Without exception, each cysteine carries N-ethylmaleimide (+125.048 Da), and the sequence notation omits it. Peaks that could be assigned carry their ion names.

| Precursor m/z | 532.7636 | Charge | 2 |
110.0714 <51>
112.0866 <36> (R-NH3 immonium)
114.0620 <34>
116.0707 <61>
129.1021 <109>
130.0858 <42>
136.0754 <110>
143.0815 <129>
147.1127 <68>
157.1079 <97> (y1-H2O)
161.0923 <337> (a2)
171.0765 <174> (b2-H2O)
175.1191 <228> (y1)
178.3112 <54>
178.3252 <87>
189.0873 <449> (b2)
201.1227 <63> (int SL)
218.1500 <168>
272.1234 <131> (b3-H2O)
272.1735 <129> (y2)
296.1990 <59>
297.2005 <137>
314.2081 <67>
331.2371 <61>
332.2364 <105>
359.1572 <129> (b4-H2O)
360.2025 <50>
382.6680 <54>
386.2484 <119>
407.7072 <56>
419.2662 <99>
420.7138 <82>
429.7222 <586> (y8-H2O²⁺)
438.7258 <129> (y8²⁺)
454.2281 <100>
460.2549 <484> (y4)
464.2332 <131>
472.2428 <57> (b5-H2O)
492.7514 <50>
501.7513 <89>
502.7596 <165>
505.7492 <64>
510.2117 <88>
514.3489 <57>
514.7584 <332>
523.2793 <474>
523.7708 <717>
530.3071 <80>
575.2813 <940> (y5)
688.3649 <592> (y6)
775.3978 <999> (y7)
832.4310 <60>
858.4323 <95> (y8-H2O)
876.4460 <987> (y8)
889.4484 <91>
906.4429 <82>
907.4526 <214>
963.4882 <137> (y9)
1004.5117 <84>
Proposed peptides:
1) TSTSLDSTPR [99%]
Monoisotopic mass: 1063.5146 Da
Error: -1.8 ppm
Intensity explained: 59%
Protein's organism: Rhodotorula toruloides
Precursor neutral mass: 1063.513 Da
Stretches of unproven order: S7-T8

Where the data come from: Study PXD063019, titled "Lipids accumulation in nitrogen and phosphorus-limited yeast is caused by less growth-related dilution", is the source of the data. Organisms in this study: Yarrowia lipolytica and Rhodotorula toruloides. Experimental condition: strain: IFO0880; material: cells; method: label-free data-dependent acquisition, Orbitrap Fusion Lumos. The proteins underwent trypsin digestion. Fragmentation used: HCD.